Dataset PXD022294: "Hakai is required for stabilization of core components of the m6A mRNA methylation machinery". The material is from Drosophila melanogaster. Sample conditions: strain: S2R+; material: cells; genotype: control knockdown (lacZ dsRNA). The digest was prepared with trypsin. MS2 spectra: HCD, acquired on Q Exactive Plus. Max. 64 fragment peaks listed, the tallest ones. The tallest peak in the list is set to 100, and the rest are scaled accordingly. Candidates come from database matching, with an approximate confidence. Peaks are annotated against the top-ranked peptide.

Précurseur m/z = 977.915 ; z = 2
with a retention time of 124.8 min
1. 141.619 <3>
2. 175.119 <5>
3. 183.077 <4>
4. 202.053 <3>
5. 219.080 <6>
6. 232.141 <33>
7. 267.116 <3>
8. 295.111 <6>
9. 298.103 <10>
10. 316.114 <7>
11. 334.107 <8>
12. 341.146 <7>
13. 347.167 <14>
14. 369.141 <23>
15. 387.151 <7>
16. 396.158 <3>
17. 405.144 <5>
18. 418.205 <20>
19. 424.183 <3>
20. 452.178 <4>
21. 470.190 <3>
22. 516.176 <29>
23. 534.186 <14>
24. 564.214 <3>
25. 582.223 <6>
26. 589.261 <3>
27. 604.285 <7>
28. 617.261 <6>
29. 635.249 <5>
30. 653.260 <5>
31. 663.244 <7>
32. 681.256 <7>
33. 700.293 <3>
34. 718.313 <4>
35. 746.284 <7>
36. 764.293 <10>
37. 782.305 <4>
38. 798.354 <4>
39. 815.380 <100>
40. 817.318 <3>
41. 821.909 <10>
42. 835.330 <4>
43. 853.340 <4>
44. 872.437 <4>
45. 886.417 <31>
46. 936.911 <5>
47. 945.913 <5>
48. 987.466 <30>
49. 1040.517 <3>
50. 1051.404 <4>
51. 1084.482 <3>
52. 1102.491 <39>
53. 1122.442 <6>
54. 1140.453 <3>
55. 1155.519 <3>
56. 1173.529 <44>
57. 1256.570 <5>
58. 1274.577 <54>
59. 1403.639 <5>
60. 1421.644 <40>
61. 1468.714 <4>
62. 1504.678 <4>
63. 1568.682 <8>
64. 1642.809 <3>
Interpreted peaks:
- y1, 175.119
- b2-H2O, 183.077
- internal-AM(+15.99), 219.080
- y2, 232.141
- internal-M(+15.99)F-CO, 267.116
- internal-M(+15.99)F, 295.111
- b3-H2O, 298.103
- b3, 316.114
- internal-DAM(+15.99), 334.107
- y3, 347.167
- b4-H2O, 369.141
- b4, 387.151
- internal-M(+15.99)FT, 396.158
- internal-ADAM(+15.99), 405.144
- y4, 418.205
- b5-CH4SO, 470.190
- b5-H2O, 516.176
- b5, 534.186
- y5, 604.285
- b6-CH4SO, 617.261
- a6, 653.260
- b6-H2O, 663.244
- b6, 681.256
- b7-H2O, 764.293
- b7, 782.305
- y7-NH3, 798.354
- y7, 815.380
- b8-H2O, 835.330
- b8, 853.340
- y8, 886.417
- p-CH4SO^2+, 945.913
- y9, 987.466
- b10-H2O, 1051.404
- y10-H2O, 1084.482
- y10, 1102.491
- b11-H2O, 1122.442
- b11, 1140.453
- y11-H2O, 1155.519
- y11, 1173.529
- y12-H2O, 1256.570
- y12, 1274.577
- y13-H2O, 1403.639
- y13, 1421.644
- y14-CH4SO, 1504.678
- y14, 1568.682
Proposed peptide: EADAM(+15.99)FTADTAPNWADGR (confidence 0.99)
Mods: oxidation on M5; Intensity explained: 89%; Bonds covered: 14 of 17; Observed mass: 1953.815 Da